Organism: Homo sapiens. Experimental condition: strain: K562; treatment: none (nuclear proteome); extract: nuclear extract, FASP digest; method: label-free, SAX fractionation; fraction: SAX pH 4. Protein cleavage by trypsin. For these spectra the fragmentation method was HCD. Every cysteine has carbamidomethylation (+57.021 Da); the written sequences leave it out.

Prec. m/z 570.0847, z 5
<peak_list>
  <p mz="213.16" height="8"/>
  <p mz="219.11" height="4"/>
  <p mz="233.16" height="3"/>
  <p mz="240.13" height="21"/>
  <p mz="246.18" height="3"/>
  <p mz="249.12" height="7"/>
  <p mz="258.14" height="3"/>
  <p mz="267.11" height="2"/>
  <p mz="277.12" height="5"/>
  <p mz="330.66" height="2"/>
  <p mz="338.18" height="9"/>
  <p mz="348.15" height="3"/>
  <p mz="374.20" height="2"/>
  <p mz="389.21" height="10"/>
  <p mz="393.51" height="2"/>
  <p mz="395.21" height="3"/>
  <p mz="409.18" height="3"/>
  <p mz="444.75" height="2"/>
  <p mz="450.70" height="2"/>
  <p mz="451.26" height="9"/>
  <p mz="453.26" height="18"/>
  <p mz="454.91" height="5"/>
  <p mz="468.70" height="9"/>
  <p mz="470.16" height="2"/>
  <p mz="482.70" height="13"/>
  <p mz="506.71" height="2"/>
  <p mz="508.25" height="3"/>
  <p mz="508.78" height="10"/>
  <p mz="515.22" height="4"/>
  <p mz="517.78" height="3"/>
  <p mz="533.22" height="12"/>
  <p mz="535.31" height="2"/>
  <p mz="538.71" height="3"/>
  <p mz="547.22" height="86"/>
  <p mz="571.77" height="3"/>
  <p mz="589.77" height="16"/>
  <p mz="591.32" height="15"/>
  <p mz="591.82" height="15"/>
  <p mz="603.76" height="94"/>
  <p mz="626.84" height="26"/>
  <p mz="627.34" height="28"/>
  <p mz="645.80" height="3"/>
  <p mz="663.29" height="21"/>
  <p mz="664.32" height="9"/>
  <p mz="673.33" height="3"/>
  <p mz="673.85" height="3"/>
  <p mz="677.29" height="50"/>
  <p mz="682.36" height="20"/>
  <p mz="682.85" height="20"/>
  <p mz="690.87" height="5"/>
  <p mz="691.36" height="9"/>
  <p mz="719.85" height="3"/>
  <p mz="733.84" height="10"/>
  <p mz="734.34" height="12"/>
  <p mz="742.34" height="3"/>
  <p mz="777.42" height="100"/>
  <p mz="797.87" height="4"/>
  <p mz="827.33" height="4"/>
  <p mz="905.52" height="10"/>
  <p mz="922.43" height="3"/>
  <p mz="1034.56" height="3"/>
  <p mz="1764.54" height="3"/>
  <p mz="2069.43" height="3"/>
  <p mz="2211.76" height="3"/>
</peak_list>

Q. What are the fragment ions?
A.
219.11  internal-AF
240.13  internal-EK-H2O
249.12  internal-FE-CO
258.14  internal-EK
267.11  internal-EH
277.12  internal-FE
338.18  y2
348.15  internal-AFE
389.21  y6²⁺
444.75  y7-NH3²⁺
451.26  y3
453.26  y7²⁺
482.70  b8²⁺
508.78  y8-H2O²⁺
517.78  y8²⁺
538.71  b9-NH3²⁺
547.22  b9²⁺
591.32  y9²⁺
591.82  y9²⁺+i
603.76  b10²⁺
626.84  y10²⁺
627.34  y10²⁺+i
677.29  b11²⁺
682.36  y11-NH3²⁺
690.87  y11²⁺
733.84  b12²⁺
734.34  b12²⁺+i
777.42  y6
797.87  b13²⁺
827.33  b7
905.52  y7
1034.56  y8

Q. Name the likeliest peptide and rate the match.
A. M[+15.9949]EHVQADHELFLQAFEKPTQIYR
Conf.: confident
Runners-up: none

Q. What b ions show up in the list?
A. b7, b8, b9, b10, b11, b12 and b13.